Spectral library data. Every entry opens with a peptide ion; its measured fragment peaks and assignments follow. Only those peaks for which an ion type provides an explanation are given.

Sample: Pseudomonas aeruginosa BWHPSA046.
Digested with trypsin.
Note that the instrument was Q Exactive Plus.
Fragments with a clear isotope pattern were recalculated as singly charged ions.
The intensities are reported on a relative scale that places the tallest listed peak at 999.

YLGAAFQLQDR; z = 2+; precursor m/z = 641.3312
101.072	119 (immonium Q)
120.081	221 (immonium F)
136.075	765 (immonium Y)
175.118	231 (y1)
200.103	52 (internal-GAA)
242.150	53 (internal-LGA)
249.159	490 (a2)
277.155	88 (b2)
334.175	89 (b3)
418.203	34 (y3)
531.289	79 (y4)
659.344	108 (y5)
806.413	280 (y6)
877.451	277 (y7)
948.489	56 (y8)
1005.511	999 (y9)
How sure: confident

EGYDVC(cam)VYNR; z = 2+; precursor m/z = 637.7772
102.055	84 (a1)
133.043	17 (immonium C(cam))
136.076	601 (immonium Y)
158.093	20 (y1-NH3)
169.061	39 (b2-H2O)
175.119	180 (y1)
187.072	84 (b2)
187.107	56 (internal-DV-CO)
215.103	22 (internal-DV)
260.107	21 (internal-VC(cam))
272.136	28 (y2-NH3)
279.098	47 (internal-YD)
289.163	91 (y2)
332.123	164 (b3-H2O)
336.119	42 (internal-GYD)
435.196	20 (y3-NH3)
447.150	243 (b4-H2O)
452.223	272 (y3)
465.162	51 (b4)
536.233	46 (y8-NH3++)
546.220	43 (b5-H2O)
551.293	260 (y4)
694.297	43 (y5-NH3)
711.323	999 (y5)
810.391	290 (y6)
925.418	440 (y7)
1088.478	34 (y8)
How sure: confident